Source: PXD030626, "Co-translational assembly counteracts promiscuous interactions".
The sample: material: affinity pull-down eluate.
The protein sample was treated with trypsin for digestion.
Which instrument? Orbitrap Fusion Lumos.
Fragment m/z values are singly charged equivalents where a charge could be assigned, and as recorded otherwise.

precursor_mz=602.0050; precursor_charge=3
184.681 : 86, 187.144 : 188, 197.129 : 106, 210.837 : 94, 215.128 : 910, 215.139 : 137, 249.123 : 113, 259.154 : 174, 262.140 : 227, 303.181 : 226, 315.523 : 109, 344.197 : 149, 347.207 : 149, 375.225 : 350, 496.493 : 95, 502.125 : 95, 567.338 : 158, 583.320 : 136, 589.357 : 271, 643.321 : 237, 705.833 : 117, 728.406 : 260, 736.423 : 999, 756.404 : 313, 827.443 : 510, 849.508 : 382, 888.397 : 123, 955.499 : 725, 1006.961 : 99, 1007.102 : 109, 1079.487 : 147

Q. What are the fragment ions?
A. 262.140 = y2 +DK | 375.225 = y3 +L | 589.357 = y5 +TI | 736.423 = y6 +F | 849.508 = y7 +I | 215.139 = b2 +TL | 643.321 = b6 | 756.404 = b7 +L | 827.443 = b8 +A | 955.499 = b9 +Q | 197.129 = b2-H2O | 187.144 = a2 | 728.406 = a7 | 249.123 = internal-FT

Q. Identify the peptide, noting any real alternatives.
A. {"TLSHGFLAQIFTILDK": 0.99}

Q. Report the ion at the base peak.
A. Ion: y6. m/z: 736.423. Corresponds to the last 6 residues (FTILDK), charge 1+.

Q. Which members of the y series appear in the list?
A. y2, y3, y5, y6 and y7.